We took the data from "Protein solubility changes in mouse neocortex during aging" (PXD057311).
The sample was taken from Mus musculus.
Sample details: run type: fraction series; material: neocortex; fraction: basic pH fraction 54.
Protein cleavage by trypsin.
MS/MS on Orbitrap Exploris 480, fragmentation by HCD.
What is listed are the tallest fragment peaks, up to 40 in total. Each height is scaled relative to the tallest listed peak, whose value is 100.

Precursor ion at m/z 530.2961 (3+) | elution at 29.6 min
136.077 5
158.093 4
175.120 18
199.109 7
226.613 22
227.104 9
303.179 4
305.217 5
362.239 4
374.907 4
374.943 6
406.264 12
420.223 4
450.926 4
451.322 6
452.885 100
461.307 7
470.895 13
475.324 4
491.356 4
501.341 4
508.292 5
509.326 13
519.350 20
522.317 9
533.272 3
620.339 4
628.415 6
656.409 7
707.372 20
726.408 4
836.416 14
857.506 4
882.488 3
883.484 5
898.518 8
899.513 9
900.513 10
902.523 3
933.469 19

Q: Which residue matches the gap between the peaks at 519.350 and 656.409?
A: The difference is 137.059, which corresponds to histidine (H), residue mass 137.059.

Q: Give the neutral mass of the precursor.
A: The neutral mass is 1587.866 Da, from (m/z − 1.00728) × 3.

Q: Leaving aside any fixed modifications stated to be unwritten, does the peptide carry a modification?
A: Yes - a TMTpro tag on the N-terminus.

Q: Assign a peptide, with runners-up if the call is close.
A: [TMTpro]-TIHPESSISASR
ID confidence: secure, 99%
Other contenders: -

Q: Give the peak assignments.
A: y1-NH3 (158.093) | y1 (175.120) | cleaved tag (305.217) | b1 (406.264) | y4 (420.223) | a2 (491.356) | b2-H2O (501.341) | b2 (519.350) | y6 (620.339) | a3 (628.415) | b3 (656.409) | y7 (707.372) | y8 (836.416) | y9 (933.469)